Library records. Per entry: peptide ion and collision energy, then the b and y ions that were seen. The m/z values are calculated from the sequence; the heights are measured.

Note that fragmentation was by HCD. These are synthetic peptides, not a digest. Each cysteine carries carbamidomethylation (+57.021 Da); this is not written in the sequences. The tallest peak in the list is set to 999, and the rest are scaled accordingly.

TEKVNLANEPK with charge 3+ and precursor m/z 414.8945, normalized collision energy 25
884.484: 110 = y8,
870.468: 20 = b8,
785.415: 120 = y7,
756.425: 30 = b7,
685.388: 240 = b6,
671.372: 160 = y6,
572.304: 430 = b5,
571.314: 559 = y10(2+),
558.288: 999 = y5,
506.793: 639 = y9(2+),
500.259: 20 = b9(2+),
487.251: 999 = y4,
458.261: 100 = b4,
435.738: 20 = b8(2+),
378.716: 50 = b7(2+),
373.208: 50 = y3,
359.193: 30 = b3,
343.198: 110 = b6(2+),
336.190: 60 = y6(2+),
286.656: 40 = b5(2+),
279.648: 60 = y5(2+),
244.166: 969 = y2,
244.129: 20 = y4(2+),
231.098: 170 = b2,
147.113: 90 = y1

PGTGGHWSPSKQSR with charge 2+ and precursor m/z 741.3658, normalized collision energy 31
1226.603: 50 = y11,
1169.581: 50 = y10,
1112.560: 150 = y9,
1092.522: 70 = b11,
975.501: 869 = y8,
789.421: 999 = y7,
780.342: 320 = b8,
702.389: 759 = y6,
693.310: 519 = b7,
692.839: 500 = y13(2+),
664.329: 330 = y12(2+),
613.805: 170 = y11(2+),
585.294: 50 = y10(2+),
556.783: 210 = y9(2+),
507.231: 529 = b6,
390.210: 100 = y3,
262.151: 50 = y2,
175.119: 130 = y1

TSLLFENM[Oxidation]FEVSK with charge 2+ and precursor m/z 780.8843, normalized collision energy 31
1259.598: 310 = y10,
1146.514: 999 = y9,
999.445: 534 = y8,
870.403: 379 = y7,
756.360: 69 = y6,
630.302: 52 = y10(2+),
609.324: 172 = y5,
573.760: 172 = y9(2+),
562.324: 34 = b5,
462.256: 155 = y4,
415.255: 258 = b4,
333.213: 207 = y3,
302.171: 775 = b3,
234.145: 413 = y2,
189.087: 379 = b2,
147.113: 103 = y1

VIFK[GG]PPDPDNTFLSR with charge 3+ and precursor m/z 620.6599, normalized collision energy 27
1258.606: 310 = y11,
1161.553: 40 = y10,
1064.501: 10 = y9,
949.474: 120 = y8,
852.421: 20 = y7,
824.410: 60 = y13(2+),
750.876: 130 = y12(2+),
737.394: 50 = y6,
629.807: 999 = y11(2+),
623.351: 20 = y5,
602.366: 50 = b4,
581.280: 30 = y10(2+),
522.303: 30 = y4,
475.241: 80 = y8(2+),
375.235: 20 = y3,
360.228: 20 = b3,
262.151: 10 = y2,
213.160: 180 = b2,
175.119: 10 = y1

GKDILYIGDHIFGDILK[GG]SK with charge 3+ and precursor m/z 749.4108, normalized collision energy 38
1443.759: 130 = y12,
1271.711: 70 = y10,
1134.652: 270 = y9,
1112.573: 120 = b10,
1021.568: 859 = y8,
975.515: 150 = b9,
916.999: 140 = y15(2+),
874.499: 420 = y7,
860.457: 190 = y14(2+),
829.433: 220 = b15(2+),
817.478: 140 = y6,
803.466: 80 = b7,
778.925: 190 = y13(2+),
722.383: 100 = y12(2+),
702.451: 310 = y5,
690.382: 140 = b6,
636.359: 120 = y10(2+),
589.367: 400 = y4,
556.790: 60 = b10(2+),
527.319: 110 = b5,
476.283: 899 = y3,
414.235: 400 = b4,
301.151: 999 = b3,
234.145: 539 = y2,
186.124: 869 = b2,
147.113: 240 = y1

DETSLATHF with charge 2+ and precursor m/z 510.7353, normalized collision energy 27
776.394: 989 = y7,
675.346: 703 = y6,
588.314: 428 = y5,
475.230: 601 = y4,
433.157: 31 = b4,
428.196: 20 = b8(2+),
404.193: 265 = y3,
388.701: 71 = y7(2+),
346.124: 194 = b3,
338.177: 10 = y6(2+),
303.145: 397 = y2,
294.661: 10 = y5(2+),
245.077: 999 = b2,
166.086: 82 = y1

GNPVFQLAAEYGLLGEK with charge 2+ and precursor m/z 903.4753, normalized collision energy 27
1634.879: 30 = y15,
1537.826: 50 = y14,
1438.758: 729 = y13,
1360.690: 10 = b13,
1291.689: 460 = y12,
1247.605: 20 = b12,
1190.584: 30 = b11,
1163.631: 579 = y11,
1050.547: 999 = y10,
1027.521: 50 = b10,
979.509: 689 = y9,
908.472: 320 = y8,
898.478: 70 = b9,
827.441: 140 = b8,
817.943: 759 = y15(2+),
779.430: 320 = y7,
756.404: 230 = b7,
719.882: 30 = y13(2+),
646.348: 10 = y12(2+),
643.320: 160 = b6,
616.366: 280 = y6,
559.345: 80 = y5,
515.261: 210 = b5,
446.261: 190 = y4,
368.193: 480 = b4,
333.177: 290 = y3,
269.124: 509 = b3,
172.072: 100 = b2,
147.113: 60 = y1

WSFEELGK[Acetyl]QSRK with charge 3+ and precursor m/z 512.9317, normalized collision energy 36
1116.601: 210 = y9,
987.558: 320 = y8,
858.516: 430 = y7,
745.432: 999 = y6,
695.841: 20 = b11(2+),
688.410: 170 = y5,
675.854: 300 = y11(2+),
632.338: 280 = y10(2+),
558.804: 320 = y9(2+),
518.305: 430 = y4,
494.283: 190 = y8(2+),
429.761: 280 = y7(2+),
390.246: 190 = y3,
373.219: 260 = y6(2+),
344.709: 50 = y5(2+),
303.214: 50 = y2,
274.119: 60 = b2,
147.113: 80 = y1

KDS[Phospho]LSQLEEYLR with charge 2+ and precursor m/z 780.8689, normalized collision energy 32
1432.636: 70 = y11,
1386.619: 30 = b11,
1317.609: 140 = y10,
1273.535: 30 = b10,
1150.610: 559 = y9,
1110.471: 50 = b9,
1037.526: 999 = y8,
981.429: 40 = b8,
950.494: 390 = y7,
852.386: 50 = b7,
822.436: 529 = y6,
739.302: 30 = b6,
709.352: 440 = y5,
611.244: 30 = b5,
580.309: 300 = y4,
524.212: 10 = b4,
451.266: 280 = y3,
411.128: 80 = b3,
288.203: 100 = y2,
244.129: 779 = b2,
175.119: 310 = y1

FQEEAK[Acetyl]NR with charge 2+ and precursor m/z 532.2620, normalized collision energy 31
916.448: 50 = y7,
788.390: 999 = y6,
659.347: 290 = y5,
530.305: 220 = y4,
459.267: 100 = y3,
458.728: 20 = y7(2+),
405.177: 50 = b3,
289.162: 80 = y2,
276.134: 300 = b2,
175.119: 40 = y1

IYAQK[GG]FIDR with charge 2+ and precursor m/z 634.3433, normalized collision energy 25
1154.595: 140 = y8,
1093.568: 50 = b8,
991.532: 999 = y7,
978.541: 80 = b7,
920.495: 290 = y6,
865.457: 50 = b6,
792.436: 310 = y5,
718.388: 120 = b5,
577.801: 589 = y8(2+),
550.298: 300 = y4,
496.270: 649 = y7(2+),
476.250: 40 = b4,
460.751: 80 = y6(2+),
403.230: 90 = y3,
348.192: 120 = b3,
290.146: 150 = y2,
277.155: 440 = b2,
175.119: 90 = y1

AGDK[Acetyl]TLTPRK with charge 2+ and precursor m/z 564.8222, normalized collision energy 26
982.532: 120 = b9,
729.378: 110 = b7,
715.446: 999 = y6,
628.330: 110 = b6,
614.398: 719 = y5,
529.304: 500 = y9(2+),
515.246: 240 = b5,
501.314: 929 = y4,
500.793: 480 = y8(2+),
443.279: 659 = y7(2+),
414.198: 350 = b4,
400.267: 909 = y3,
244.093: 90 = b3,
147.113: 80 = y1,
129.066: 30 = b2